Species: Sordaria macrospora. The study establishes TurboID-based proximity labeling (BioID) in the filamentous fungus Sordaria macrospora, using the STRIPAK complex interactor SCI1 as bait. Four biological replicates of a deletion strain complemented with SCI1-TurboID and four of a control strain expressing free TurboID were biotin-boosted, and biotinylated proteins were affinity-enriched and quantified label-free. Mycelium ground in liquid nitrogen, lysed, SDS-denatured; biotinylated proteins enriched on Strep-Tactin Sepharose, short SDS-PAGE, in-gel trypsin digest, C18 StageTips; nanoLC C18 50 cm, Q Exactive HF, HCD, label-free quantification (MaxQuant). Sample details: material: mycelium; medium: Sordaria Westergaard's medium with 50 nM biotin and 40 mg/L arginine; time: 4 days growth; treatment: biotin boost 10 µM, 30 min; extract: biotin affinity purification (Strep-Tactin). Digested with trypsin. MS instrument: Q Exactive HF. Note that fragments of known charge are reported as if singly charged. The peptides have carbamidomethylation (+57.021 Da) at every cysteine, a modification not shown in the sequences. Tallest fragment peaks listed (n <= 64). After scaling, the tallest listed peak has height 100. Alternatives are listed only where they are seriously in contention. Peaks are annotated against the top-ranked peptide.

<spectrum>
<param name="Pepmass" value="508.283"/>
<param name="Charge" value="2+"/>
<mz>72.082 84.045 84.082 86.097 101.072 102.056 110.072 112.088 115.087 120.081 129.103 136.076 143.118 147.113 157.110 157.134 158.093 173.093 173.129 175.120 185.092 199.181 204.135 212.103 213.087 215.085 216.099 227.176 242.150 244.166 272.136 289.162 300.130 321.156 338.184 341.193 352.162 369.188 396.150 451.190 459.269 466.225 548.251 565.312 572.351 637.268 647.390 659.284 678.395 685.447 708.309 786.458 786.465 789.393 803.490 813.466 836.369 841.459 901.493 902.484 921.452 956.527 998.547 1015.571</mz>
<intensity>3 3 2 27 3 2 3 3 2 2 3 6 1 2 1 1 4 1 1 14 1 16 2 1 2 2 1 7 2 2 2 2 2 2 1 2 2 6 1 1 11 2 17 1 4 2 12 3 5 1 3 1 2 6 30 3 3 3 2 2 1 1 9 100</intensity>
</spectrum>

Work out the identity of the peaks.
175.120 is y1 +R | 338.184 is y2 +Y | 647.390 is y5 +PVL | 803.490 is y6 +R | 213.087 is b2 +PD | 369.188 is b3 +R | 565.312 is b5 +PV | 678.395 is b6 +L | 841.459 is b7 +Y | 157.110 is y1-H2O | 158.093 is y1-NH3 | 321.156 is y2-NH3 | 786.465 is y6-NH3 | 901.493 is y7-NH3 | 352.162 is b3-NH3 | 185.092 is a2 | 341.193 is a3 | 813.466 is a7 | 1015.571 is precursor | 72.082 is immonium V | 86.097 is immonium L/I | 112.088 is immonium R-NH3 | 136.076 is immonium Y

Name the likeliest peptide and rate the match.
PDRPVLYR
Est. probability: 0.90

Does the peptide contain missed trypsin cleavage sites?
None.

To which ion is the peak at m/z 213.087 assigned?
The peak at m/z 213.087 comes from b2, that is, the first 2 residues (PD), charge 1+.

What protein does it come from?
Glycosyl transferase family 1 domain-containing protein (SMACR_05699, A0A8S8ZNX9), residues 526 to 533.